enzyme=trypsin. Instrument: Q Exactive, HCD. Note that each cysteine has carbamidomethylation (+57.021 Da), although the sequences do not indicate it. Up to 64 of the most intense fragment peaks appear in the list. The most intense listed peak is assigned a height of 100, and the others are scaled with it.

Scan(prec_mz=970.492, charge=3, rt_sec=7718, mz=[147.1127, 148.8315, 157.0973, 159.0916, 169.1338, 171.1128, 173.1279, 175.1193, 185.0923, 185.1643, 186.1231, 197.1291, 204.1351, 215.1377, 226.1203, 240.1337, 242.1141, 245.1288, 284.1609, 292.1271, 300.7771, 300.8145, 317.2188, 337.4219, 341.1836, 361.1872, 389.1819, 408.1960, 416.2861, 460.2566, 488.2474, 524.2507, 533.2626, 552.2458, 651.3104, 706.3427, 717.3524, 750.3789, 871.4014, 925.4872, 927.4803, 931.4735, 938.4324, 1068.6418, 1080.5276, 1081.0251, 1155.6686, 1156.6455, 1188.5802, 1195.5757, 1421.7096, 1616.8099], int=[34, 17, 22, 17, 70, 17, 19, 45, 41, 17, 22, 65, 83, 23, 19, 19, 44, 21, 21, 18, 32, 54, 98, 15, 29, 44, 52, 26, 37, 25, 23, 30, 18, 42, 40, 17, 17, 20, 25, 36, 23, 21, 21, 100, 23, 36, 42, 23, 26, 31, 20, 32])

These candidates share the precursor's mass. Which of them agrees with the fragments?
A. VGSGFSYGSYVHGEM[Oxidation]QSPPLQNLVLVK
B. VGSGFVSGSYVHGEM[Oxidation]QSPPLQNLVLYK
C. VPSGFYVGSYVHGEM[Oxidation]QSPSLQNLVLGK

Pick C, VPSGFYVGSYVHGEM[Oxidation]QSPSLQNLVLGK.

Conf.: near certain
Peak labels: y_10 1068.6418, y_3 317.2188, y_2 204.1351, a_2 169.1338, b_2 197.1291, int. PSGF 389.1819, int. PSG 242.1141, int. PSGFY 552.2458, y_11 1155.6686, int. PS 185.0923, b_6 651.3104, y_4 416.2861, y_20++ 13C 1081.0251, y_1 147.1127, y_15 1616.8099, b_4 341.1836, a_5 460.2566, b_5 488.2474, y_20++ 1080.5276, int. VG 157.0973, y_2-H2O 186.1231, b_3 284.1609, b_7 750.3789, int. SGF 292.1271, int. LG 171.1128